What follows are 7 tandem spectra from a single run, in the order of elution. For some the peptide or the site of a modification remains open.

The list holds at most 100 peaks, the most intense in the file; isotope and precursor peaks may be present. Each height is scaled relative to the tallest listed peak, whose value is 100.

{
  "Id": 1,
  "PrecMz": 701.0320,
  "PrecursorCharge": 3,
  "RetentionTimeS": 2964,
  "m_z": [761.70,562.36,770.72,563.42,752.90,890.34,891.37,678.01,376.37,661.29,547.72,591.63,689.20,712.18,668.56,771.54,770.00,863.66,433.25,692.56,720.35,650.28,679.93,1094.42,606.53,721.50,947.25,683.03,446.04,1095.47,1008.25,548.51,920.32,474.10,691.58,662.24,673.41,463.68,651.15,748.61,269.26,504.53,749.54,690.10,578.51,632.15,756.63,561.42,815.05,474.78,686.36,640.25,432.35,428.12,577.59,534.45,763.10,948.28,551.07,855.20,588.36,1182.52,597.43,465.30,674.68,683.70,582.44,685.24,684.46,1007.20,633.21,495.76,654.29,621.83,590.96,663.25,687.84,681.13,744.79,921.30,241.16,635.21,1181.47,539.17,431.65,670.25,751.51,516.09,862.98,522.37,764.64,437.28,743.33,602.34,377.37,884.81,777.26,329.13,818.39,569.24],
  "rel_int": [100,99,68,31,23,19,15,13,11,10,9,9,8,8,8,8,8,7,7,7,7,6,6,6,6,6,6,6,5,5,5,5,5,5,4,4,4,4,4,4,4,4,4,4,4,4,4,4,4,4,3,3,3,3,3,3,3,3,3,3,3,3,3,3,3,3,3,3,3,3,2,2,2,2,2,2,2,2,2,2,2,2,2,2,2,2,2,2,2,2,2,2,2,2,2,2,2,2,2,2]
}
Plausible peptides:
1) (+229.16)-ATNGM(+15.99)GIGFSN(+0.98)GSVWK(+229.16) - 90%
Precursor mass error: +1.2 ppm | Intensity explained: 53%
Fragment ions:
* 376.37 = y1 +K(+229.16)
* 562.36 = y2 +W
* 661.29 = y3 +V
* 720.35 = b5
* 890.34 = b7 +GI
* 1094.42 = b9 +GF
* 547.72 = b9++
* 1181.47 = b10 +S
* 591.63 = b10++
* 770.72 = b14++
* 761.70 = b14-H2O++
* 712.18 = b13-H2O++ or b13-NH3++
* 377.37 = y1 13C
* 563.42 = y2 13C
* 662.24 = y3 13C
* 1095.47 = b9 13C

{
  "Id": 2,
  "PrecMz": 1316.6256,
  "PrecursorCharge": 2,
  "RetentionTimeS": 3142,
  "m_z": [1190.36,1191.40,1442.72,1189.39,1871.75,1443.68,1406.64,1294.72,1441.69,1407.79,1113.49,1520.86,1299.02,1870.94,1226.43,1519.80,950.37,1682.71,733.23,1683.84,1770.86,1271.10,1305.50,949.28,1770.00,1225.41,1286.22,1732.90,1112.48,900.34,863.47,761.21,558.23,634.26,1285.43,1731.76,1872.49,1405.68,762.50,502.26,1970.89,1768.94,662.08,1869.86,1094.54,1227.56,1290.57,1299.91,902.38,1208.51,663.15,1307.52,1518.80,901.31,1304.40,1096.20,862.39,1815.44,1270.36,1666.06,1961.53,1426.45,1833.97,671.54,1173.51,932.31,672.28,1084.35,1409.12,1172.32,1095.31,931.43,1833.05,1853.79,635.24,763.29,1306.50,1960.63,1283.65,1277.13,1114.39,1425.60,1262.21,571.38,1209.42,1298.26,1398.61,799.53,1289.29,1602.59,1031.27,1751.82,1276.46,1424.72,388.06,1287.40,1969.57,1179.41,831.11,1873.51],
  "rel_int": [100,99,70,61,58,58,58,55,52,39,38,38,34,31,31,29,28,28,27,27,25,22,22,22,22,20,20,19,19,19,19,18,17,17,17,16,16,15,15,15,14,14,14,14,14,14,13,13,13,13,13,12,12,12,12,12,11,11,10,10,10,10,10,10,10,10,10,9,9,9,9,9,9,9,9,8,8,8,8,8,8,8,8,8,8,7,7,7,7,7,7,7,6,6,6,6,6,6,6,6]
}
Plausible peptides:
1) (+229.16)-GTN(+0.98)C(+57.02)VTSYLTDC(+57.02)ETQLSQAPR selected as M+1 - 65%
2) (+229.16)-GTNC(+57.02)VTSYLTDC(+57.02)ETQLSQAPR selected as M+2 - 25%
Fragment ions for the first candidate:
* 558.23 = y5
* 671.54 = y6 +L
* 799.53 = y7 +Q
* 900.34 = y8 +T
* 1189.39 = y10 +C(+57.02)E
* 1304.40 = y11 +D
* 1405.68 = y12 +T
* 1518.80 = y13 +L
* 1768.94 = y15 +SY
* 1869.86 = y16 +T
* 388.06 = b2 +(+229.16)-GT
* 762.50 = b5 +N(+0.98)C(+57.02)V
* 863.47 = b6 +T
* 950.37 = b7 +S
* 1113.49 = b8 +Y
* 1226.43 = b9 +L
* 1442.72 = b11 +TD
* 1602.59 = b12 +C(+57.02)
* 1731.76 = b13 +E
* 1960.63 = b15 +TQ
* 1751.82 = y15-NH3
* 932.31 = b7-H2O
* 1208.51 = b9-H2O
* 1424.72 = b11-H2O
* 1425.60 = b11-NH3
* 901.31 = y8 13C
* 1114.39 = b8 13C
* 1227.56 = b9 13C
* 1443.68 = b11 13C
* 1732.90 = b13 13C
* 1961.53 = b15 13C

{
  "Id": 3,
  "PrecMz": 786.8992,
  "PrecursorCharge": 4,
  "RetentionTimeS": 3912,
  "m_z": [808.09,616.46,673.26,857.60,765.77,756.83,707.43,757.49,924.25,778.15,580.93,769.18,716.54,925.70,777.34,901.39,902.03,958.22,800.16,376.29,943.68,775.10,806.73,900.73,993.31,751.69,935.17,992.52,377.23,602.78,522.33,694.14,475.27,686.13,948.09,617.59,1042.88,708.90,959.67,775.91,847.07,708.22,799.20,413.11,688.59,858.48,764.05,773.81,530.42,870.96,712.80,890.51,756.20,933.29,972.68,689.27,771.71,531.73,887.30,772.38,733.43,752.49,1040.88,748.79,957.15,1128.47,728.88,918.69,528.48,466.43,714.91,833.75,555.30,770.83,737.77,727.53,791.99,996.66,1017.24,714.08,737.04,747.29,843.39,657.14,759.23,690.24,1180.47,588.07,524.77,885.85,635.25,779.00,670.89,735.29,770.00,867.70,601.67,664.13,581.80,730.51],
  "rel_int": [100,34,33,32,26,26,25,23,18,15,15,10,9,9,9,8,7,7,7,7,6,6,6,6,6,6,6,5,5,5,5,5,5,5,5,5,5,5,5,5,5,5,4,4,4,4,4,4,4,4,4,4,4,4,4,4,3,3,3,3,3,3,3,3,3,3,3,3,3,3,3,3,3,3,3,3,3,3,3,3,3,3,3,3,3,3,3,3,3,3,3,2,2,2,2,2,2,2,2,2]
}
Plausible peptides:
1) (+229.16)-VSTTENSLVALSVPAEDDTC(+57.02)NSQVK(+229.16) + a sodium ion in place of a proton (+21.982 Da) (site open) - 90%
Fragment ions:
* 376.29 = y1 +K(+229.16)
* 475.27 = y2 +V
* 808.09 = y12++
* 857.60 = y13++ +V
* 901.39 = y14++ +S
* 580.93 = b9++
* 616.46 = b10++ +A
* 716.54 = b12++ +LS
* 765.77 = b13++ +V
* 925.70 = b16++ +PAE(+21.98)
* 707.43 = b12-H2O++
* 756.83 = b13-H2O++
* 673.26 = b11++ or y4-NH3

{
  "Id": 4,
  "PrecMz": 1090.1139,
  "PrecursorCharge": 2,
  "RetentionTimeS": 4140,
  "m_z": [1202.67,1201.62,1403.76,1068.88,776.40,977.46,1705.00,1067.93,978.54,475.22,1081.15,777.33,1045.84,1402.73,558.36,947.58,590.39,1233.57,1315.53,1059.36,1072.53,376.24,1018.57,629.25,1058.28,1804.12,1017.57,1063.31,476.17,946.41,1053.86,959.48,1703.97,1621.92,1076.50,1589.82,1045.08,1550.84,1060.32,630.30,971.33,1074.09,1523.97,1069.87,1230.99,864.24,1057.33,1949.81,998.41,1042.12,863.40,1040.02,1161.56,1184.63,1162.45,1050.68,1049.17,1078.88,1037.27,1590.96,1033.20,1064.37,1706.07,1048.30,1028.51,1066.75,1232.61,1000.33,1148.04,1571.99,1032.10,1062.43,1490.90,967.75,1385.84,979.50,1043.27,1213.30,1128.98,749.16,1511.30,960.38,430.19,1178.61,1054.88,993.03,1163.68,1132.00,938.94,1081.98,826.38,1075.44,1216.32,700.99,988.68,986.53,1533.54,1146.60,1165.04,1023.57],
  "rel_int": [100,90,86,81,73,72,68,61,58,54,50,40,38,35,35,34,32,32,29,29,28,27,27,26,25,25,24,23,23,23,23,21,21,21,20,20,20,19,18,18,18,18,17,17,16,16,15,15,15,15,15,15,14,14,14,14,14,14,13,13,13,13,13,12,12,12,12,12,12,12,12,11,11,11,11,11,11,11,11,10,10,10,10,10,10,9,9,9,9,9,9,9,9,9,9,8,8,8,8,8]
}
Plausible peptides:
1) (+229.16)-SLQAFSN(+0.98)PSAGISVDVK(+229.16) - 45%
2) (+229.16)-SLQAFSNPSAGISVDVK(+229.16) selected as M+1 - 35%
3) (+229.16)-SLQ(+0.98)AFSNPSAGISVDVK(+229.16) - 10%
Fragment ions for the first candidate:
* 376.24 = y1 +K(+229.16)
* 475.22 = y2 +V
* 590.39 = y3 +D
* 946.41 = y7
* 1017.57 = y8 +A
* 1201.62 = y10 +PS
* 1403.76 = y12 +SN(+0.98)
* 1550.84 = y13 +F
* 1621.92 = y14 +A
* 430.19 = b2 +(+229.16)-SL
* 558.36 = b3 +Q
* 629.25 = b4 +A
* 863.40 = b6 +FS
* 1075.44 = b8 +N(+0.98)P
* 1233.57 = b10 +SA
* 1589.82 = b14
* 1705.00 = b15 +D
* 1184.63 = y10-NH3
* 776.40 = y5 or b5
* 1081.15 = parent-H2O++
* 476.17 = y2 13C
* 1590.96 = b14 13C
* 1706.07 = b15 13C

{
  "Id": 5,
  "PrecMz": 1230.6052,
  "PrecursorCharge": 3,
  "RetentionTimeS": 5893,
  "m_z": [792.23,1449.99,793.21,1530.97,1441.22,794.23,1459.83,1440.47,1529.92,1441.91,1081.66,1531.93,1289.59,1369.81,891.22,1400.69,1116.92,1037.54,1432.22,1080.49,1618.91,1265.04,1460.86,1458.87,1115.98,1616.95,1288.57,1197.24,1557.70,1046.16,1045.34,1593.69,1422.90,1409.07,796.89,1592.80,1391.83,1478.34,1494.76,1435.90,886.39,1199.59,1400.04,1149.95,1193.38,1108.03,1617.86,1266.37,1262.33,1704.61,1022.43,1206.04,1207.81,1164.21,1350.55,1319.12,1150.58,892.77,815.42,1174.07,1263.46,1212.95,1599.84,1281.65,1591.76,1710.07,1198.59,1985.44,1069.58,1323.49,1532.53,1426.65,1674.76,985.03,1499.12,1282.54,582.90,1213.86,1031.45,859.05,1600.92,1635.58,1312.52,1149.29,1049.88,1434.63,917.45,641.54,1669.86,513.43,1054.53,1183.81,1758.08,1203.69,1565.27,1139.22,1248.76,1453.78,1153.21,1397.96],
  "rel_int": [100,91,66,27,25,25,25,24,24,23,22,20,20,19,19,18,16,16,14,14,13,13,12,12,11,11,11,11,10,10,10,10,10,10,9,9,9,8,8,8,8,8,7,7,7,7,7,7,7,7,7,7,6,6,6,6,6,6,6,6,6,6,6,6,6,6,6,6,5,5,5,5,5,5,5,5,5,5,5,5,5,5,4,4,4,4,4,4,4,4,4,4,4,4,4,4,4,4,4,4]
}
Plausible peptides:
1) (+229.16)-GILSSQTEN(+0.98)EGLASGPDVLGTDGLQEVPLC(+57.02)SC(+57.02)R - 35%
2) (+229.16)-GILSSQTENEGLASGPDVLGTDGLQEVPLC(+57.02)SC(+57.02)R selected as M+1 - 30%
3) (+229.16)-GILSSQTENEGLASGPDVLGTDGLQ(+0.98)EVPLC(+57.02)SC(+57.02)R - 15%
4) (+229.16)-GILSSQ(+0.98)TENEGLASGPDVLGTDGLQEVPLC(+57.02)SC(+57.02)R - 10%
Fragment ions for the first candidate:
* 792.23 = y6
* 891.22 = y7 +V
* 1591.76 = y14
* 1080.49 = y20++
* 1115.98 = y21++ +A
* 513.43 = b3 +(+229.16)-GIL
* 815.42 = b6 +SSQ
* 1045.34 = b8 +TE
* 1289.59 = b10 +N(+0.98)E
* 1459.83 = b12 +GL
* 1530.97 = b13 +A
* 1674.76 = b15 +SG
* 886.39 = b16++ +P
* 1400.69 = b26++
* 1449.99 = b27++ +V
* 1599.84 = b14-H2O
* 793.21 = y6 13C
* 1460.86 = b12 13C
* 1531.93 = b13 13C
* 1600.92 = b14-H2O 13C

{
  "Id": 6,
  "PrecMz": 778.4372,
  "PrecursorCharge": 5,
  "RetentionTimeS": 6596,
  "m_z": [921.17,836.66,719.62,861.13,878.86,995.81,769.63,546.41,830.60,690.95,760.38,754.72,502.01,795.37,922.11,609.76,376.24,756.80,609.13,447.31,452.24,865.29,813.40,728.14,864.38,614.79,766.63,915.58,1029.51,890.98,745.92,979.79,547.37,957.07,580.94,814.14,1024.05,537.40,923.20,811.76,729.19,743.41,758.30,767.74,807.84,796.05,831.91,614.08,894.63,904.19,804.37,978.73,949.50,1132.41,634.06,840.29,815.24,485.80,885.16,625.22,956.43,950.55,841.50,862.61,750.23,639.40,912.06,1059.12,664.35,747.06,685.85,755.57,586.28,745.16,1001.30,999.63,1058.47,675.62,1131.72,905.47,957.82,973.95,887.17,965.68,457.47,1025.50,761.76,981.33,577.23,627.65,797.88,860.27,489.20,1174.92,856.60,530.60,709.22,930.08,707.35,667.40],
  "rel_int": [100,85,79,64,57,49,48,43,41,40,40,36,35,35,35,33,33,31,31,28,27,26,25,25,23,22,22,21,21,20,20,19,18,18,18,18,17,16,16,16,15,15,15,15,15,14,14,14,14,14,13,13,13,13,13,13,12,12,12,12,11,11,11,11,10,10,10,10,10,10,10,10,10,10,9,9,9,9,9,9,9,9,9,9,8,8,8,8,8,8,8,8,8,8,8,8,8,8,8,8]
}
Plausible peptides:
1) (+229.16)-IDGASPLDK(+229.16)VC(+57.02)LIGC(+57.02)GFSTGYGSAVK(+229.16)VAK(+229.16) selected as M+1 - 99%
Intensity explained: 27%
Fragment ions:
* 376.24 = y1 +K(+229.16)
* 447.31 = y2 +A
* 546.41 = y3 +V
* 502.01 = y5++ +VK(+229.16)
* 690.95 = y9++
* 719.62 = y10++ +G
* 915.58 = y14++
* 995.81 = y15++ +C(+57.02)
* 1024.05 = y16++ +G
* 586.28 = b4
* 728.14 = b10++
* 921.17 = b13++ +C(+57.02)LI
* 949.50 = b14++ +G
* 1029.51 = b15++ +C(+57.02)
* 1131.72 = b17++ +GF
* 547.37 = y3 13C

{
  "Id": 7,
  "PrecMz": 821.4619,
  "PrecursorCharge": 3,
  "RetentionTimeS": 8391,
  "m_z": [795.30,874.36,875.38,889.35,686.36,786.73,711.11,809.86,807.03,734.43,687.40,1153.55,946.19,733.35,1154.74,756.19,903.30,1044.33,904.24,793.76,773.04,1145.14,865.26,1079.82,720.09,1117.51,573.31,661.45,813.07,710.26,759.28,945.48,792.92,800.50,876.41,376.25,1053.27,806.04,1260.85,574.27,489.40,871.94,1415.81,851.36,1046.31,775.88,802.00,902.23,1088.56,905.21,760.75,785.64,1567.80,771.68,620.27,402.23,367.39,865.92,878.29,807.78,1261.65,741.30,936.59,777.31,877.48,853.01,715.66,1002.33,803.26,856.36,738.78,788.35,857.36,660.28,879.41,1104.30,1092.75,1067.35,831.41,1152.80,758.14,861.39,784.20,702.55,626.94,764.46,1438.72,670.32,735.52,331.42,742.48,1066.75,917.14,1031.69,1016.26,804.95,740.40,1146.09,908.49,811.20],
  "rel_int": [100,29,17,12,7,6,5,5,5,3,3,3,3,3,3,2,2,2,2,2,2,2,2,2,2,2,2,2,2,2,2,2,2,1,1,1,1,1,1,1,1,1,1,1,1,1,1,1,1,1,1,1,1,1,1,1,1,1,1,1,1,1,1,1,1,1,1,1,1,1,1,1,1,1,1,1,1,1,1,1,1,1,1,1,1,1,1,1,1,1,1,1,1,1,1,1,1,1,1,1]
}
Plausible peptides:
1) (+229.16)-TLESVDPLGGLNTIDILTAIR with a sodium ion in place of a proton (+21.982 Da) (unlocalised) - 40%
Fragment ions:
* 686.36 = y6
* 795.30 = y15++
* 874.36 = b6
* 889.35 = b15++
* 687.40 = y6 13C
* 875.38 = b6 13C

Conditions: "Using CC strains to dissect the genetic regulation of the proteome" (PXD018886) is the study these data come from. The sample originates from Mus musculus. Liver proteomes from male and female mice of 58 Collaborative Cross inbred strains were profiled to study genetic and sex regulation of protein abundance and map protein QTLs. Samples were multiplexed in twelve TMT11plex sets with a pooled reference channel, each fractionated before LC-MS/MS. Sample conditions: material: liver; strain: Collaborative Cross inbred strains (mixed); mixed: 10 Collaborative Cross mice of both sexes plus pooled reference channel. Peptides were produced with trypsin as the protease. Recorded with CID fragmentation (instrument: Orbitrap Fusion Lumos). Fragment masses are of low resolution, good to about 0.5 m/z.